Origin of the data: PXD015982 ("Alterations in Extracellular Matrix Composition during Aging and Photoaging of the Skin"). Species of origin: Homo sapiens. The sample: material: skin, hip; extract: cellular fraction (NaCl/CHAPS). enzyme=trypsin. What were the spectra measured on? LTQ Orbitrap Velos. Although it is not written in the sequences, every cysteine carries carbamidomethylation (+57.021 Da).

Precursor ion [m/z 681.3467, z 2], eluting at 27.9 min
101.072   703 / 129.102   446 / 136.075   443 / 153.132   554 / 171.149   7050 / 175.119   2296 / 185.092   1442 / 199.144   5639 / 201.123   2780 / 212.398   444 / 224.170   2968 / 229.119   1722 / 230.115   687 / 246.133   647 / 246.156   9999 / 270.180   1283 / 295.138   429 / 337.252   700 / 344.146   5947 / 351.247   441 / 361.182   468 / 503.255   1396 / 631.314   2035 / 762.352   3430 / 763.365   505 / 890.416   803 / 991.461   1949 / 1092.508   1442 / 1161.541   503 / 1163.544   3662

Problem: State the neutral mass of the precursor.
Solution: It comes to 1360.679 Da, via (m/z − 1.00728) × 2.

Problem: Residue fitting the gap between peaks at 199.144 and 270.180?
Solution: A gap of 71.036 fits alanine (A), residue mass 71.037.

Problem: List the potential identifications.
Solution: VVATTQMQAADAR - confident

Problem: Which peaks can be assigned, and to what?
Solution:
m/z 101.072: Q immonium
m/z 171.149: a2
m/z 175.119: y1
m/z 199.144: b2
m/z 230.115: int TQ
m/z 246.156: y2
m/z 270.180: b3
m/z 361.182: y3
m/z 503.255: y5
m/z 631.314: y6
m/z 762.352: y7
m/z 890.416: y8
m/z 991.461: y9
m/z 1092.508: y10
m/z 1163.544: y11

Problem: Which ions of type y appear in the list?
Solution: y1, y2, y3, y5, y6, y7, y8, y9, y10 and y11.

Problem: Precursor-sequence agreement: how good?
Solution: Using the theoretical m/z of 681.3457, one obtains an error of +1.4 ppm.